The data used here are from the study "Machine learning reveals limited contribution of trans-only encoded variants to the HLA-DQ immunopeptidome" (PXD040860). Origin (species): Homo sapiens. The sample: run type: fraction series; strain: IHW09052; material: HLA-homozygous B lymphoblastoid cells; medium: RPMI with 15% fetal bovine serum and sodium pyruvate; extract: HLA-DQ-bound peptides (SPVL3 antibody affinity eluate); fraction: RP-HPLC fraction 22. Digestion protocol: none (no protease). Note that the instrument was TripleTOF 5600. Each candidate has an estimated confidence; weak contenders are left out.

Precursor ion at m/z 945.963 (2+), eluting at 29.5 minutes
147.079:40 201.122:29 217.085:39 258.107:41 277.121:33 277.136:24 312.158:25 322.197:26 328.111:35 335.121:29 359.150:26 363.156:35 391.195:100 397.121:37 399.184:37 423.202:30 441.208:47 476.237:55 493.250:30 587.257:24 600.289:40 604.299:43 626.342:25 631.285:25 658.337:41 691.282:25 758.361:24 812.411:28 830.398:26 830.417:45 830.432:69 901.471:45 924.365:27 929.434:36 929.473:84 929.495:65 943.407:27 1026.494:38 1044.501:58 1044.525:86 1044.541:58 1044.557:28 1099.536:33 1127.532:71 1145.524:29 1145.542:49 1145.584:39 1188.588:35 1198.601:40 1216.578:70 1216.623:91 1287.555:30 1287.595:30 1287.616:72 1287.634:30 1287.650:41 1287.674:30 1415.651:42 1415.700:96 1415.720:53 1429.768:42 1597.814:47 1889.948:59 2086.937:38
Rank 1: DLRSWTAVDTAAQISEQ [high]
PTMs: none; Calculated monoisotopic mass: 1889.9119 Da; Share of listed intensity explained: 37%; Measured neutral mass: 1889.911 Da; Stretches of unproven order: D1-W5, T6-A7, S15-E16
Peaks accounted for:
147.079 40 y1
201.122 29 a2
217.085 39 ?
258.107 41 y2-18
277.121 33 ?
277.136 24 ?
312.158 25 ?
322.197 26 ?
328.111 35 ?
335.121 29 ?
359.150 26 ?
363.156 35 y3
391.195 100 ?
397.121 37 ?
399.184 37 ?
423.202 30 ?
441.208 47 ?
476.237 55 y4
493.250 30 ?
587.257 24 y5-17
600.289 40 b11-17^2+
604.299 43 y5
626.342 25 ?
631.285 25 ?
658.337 41 b5
691.282 25 ?
758.361 24 ?
812.411 28 b7-18
830.398 26 y8-17
830.417 45 b7
830.432 69 ?
901.471 45 ?
924.365 27 ?
929.434 36 ?
929.473 84 b8
929.495 65 ?
943.407 27 ?
1026.494 38 b9-18
1044.501 58 b9
1044.525 86 ?
1044.541 58 ?
1044.557 28 ?
1099.536 33 ?
1127.532 71 b10-18
1145.524 29 ?
1145.542 49 b10
1145.584 39 ?
1188.588 35 ?
1198.601 40 b11-18
1216.578 70 b11
1216.623 91 ?
1287.555 30 ?
1287.595 30 ?
1287.616 72 ?
1287.634 30 b12
1287.650 41 ?
1287.674 30 ?
1415.651 42 ?
1415.700 96 b13
1415.720 53 ?
1429.768 42 ?
1597.814 47 b15-18
1889.948 59 ?
2086.937 38 ?